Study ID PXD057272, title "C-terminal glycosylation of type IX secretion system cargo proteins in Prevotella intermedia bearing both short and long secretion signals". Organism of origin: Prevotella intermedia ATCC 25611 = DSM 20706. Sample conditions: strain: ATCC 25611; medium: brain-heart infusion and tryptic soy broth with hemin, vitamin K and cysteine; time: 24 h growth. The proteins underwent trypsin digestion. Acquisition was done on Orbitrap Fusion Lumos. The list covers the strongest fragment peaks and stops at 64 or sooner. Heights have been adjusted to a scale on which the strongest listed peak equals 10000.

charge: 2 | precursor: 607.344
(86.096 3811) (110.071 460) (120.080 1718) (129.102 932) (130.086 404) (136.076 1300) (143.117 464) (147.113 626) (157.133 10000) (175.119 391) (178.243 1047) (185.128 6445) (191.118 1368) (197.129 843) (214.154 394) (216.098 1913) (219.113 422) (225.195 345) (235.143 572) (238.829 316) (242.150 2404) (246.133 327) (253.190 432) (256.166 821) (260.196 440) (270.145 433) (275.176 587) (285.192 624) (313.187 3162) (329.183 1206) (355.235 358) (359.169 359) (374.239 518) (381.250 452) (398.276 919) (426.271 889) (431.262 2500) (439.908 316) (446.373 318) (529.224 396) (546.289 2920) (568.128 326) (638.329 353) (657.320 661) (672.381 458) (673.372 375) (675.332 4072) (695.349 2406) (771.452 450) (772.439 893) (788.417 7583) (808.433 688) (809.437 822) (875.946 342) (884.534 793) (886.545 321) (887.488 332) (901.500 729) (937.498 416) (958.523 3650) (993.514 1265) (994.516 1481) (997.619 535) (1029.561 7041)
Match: AIAGILEN[Deamidated]GNLK (0.99)
Mods: deamidation on N8 | Theoretical neutral mass: 1212.6714 Da | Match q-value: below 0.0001 | Residues whose order the peaks leave open: A1-I2
Peaks accounted for:
86.096  immonium L/I
129.102  y1-H2O
130.086  y1-NH3
147.113  y1
157.133  a2
185.128  b2
242.150  internal IAG
256.166  b3
260.196  y2
285.192  a4
313.187  b4
355.235  internal IAGI
374.239  y3
398.276  a5
426.271  b5
431.262  y4
546.289  y5
657.320  y6-H2O
675.332  y6
788.417  y7
901.500  y8
958.523  y9
1029.561  y10